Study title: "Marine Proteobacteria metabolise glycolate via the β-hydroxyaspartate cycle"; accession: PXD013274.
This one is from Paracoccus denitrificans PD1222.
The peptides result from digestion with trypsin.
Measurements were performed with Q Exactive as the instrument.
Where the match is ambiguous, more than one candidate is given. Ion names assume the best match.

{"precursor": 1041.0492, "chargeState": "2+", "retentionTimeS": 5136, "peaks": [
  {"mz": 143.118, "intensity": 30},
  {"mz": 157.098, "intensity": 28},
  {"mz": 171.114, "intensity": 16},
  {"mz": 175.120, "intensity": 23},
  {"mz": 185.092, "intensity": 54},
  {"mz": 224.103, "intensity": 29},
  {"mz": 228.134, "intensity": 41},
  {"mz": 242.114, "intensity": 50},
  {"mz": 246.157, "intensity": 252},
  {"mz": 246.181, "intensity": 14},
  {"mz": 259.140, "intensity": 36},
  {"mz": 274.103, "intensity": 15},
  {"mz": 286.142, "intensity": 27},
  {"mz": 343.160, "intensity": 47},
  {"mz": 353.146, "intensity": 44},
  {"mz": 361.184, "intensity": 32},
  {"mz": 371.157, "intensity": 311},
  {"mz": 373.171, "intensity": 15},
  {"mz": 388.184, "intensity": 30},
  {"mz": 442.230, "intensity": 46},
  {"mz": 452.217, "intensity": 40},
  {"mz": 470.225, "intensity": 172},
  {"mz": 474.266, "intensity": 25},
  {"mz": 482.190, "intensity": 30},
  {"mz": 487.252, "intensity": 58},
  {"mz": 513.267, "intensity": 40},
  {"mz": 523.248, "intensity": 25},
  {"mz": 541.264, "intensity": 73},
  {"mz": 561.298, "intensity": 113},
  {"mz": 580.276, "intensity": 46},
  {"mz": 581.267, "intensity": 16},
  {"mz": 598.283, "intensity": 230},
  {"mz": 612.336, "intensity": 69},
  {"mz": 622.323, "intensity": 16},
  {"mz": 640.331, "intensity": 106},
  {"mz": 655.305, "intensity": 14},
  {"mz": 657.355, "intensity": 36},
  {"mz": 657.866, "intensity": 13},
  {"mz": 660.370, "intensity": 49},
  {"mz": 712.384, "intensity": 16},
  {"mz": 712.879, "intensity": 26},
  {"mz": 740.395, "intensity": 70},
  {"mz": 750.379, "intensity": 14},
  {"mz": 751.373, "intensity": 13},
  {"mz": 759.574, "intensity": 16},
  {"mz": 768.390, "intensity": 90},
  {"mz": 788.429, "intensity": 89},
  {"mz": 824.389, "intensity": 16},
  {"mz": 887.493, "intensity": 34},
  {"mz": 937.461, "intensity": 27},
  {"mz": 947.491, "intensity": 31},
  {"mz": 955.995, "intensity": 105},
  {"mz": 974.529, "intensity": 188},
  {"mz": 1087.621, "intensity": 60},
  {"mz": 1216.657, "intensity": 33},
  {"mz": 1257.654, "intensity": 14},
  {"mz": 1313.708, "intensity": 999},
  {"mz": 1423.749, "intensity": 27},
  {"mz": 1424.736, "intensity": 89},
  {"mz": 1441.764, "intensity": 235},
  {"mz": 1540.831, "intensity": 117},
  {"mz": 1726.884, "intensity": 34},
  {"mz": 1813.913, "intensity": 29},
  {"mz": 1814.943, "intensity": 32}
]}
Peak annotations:
y1	175.120
y2	246.157
y3	361.184
y4	474.266
y5	561.298
y6	660.370
y7	788.429
y8	887.493
y9	974.529
y10	1087.621
y11	1216.657
y12	1313.708
y12^2	657.355
y13	1441.764
y14	1540.831
y16	1726.884
y17	1813.913
y18^2	955.995
b2	171.114
b6	541.264
b7	640.331
b8	768.390
y13-H2O	1423.749
y13-NH3	1424.736
y13-H2O^2	712.384
y13-NH3^2	712.879
y18-NH3^2	947.491
b6-H2O	523.248
b7-H2O	622.323
b8-H2O	750.379
b8-NH3	751.373
a2	143.118
a6	513.267
a7	612.336
a8	740.395
int(PS-CO)	157.098
int(PS)	185.092
int(PSG-H2O)	224.103
int(VQ)	228.134
int(PSG)	242.114
int(SGE)	274.103
int(GEV)	286.142
int(PSGE)	371.157
int(SGEV)	373.171
int(PSGEV)	470.225
int(PSGEVQ)	598.283
Best match: GLPSGEVQPEISVQVSLDAR [99%]
Mods: none; Molecular formula: C89H149N25O32; Calculated mass: 2080.0800 Da; Mass error: +1.8 ppm; Intensity explained: 89%; Bonds covered: 17 of 19; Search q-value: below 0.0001; Protein match: Protein-export protein SecB (secB, A1B5S4); Order not fixed by the main ion series: G1-L2, G5-E6